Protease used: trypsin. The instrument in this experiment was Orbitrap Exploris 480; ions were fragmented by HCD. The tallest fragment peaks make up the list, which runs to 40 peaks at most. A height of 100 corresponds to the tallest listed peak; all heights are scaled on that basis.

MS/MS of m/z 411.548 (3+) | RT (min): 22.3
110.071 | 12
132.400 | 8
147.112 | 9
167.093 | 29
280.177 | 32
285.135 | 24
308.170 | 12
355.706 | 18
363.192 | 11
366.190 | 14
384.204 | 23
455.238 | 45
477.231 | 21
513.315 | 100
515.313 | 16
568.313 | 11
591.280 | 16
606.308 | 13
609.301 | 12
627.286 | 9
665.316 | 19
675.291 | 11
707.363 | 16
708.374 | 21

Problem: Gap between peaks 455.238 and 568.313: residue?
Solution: Gap: 113.075 | Match: leucine or isoleucine (L/I) | Residue mass: 113.084

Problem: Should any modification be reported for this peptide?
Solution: No, none to report.

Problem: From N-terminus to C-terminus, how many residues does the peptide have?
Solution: 11 residues long.

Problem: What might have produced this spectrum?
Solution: HFVALSTNTDK
Confidence in the match: almost certain, 99%

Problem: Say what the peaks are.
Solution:
immonium H: 110.071
y1: 147.112
b2: 285.135
y3: 363.192
b3-H2O: 366.190
b3: 384.204
b4: 455.238
y4: 477.231
b5: 568.313
y6: 665.316

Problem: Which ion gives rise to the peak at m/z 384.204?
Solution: At m/z 384.204: b3, corresponding to the first 3 residues (HFV), charge 1+.

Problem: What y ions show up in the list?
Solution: y1, y3, y4 and y6.

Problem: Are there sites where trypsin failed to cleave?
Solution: Missed sites: 0.

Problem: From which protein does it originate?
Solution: Glucose-6-phosphate isomerase (Gpi, Q6P6V0), residues 242 to 252.